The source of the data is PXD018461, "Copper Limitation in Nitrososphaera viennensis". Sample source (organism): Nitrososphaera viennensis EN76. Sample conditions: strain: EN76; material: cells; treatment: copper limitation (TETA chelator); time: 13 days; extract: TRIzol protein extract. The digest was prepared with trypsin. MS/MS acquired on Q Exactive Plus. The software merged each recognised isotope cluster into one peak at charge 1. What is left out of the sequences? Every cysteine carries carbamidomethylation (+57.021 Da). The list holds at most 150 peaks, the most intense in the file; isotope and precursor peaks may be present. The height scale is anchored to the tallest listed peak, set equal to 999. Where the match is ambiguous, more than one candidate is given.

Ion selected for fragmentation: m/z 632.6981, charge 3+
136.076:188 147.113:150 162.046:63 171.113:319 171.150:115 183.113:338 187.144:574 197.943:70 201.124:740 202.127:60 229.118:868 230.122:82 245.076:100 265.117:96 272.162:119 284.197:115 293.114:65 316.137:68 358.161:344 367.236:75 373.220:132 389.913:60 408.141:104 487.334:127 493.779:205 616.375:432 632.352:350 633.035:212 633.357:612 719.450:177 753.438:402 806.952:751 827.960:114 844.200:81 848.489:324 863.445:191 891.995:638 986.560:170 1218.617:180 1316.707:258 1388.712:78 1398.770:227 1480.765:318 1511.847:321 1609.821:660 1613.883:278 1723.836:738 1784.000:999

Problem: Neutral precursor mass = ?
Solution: In daltons, 1895.072, from (m/z − 1.00728) × 3.

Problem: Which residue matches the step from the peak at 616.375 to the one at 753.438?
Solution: gap=137.063; residue=histidine (H); residue mass=137.059

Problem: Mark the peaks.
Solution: y1 = 147.113, y4 = 487.334, y5 = 616.375, y6 = 753.438, y11 = 1398.770, y12 = 1511.847, y13++ = 806.952, y15++ = 891.995, b2 = 171.113, b3 = 284.197, b4-H2O = 367.236, internal-GLT = 272.162

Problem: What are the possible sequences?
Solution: {"IGLTIFRDQVHEALRK": "99%"}

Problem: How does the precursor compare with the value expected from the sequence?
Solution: The mass error is -0.9 ppm, as the calculated m/z is 632.6986.

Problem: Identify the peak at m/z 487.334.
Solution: m/z 487.334 is labelled y4, which refers to the last 4 residues (ALRK), charge 1+.